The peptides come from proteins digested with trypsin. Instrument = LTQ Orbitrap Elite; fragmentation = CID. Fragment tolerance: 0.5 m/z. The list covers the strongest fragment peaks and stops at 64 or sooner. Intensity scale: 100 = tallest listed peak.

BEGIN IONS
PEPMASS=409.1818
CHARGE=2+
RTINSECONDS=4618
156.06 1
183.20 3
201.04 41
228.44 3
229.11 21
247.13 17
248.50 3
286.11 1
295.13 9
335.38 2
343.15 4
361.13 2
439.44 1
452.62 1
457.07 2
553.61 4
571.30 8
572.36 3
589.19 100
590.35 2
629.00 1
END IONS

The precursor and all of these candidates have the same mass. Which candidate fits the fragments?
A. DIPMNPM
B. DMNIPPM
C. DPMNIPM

DIPMNPM (A). Matched b and y fragment ions: 6 for A, 4 for B and 2 for C.

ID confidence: 95%
Labelled peaks:
- 201.04: a2+
- 229.11: b2+
- 247.13: y2+
- 343.15: y3-H2O+
- 361.13: y3+
- 457.07: b4+
- 571.30: b5+
- 572.36: b5+ iso1
- 589.19: y5+
- 590.35: y5+ iso1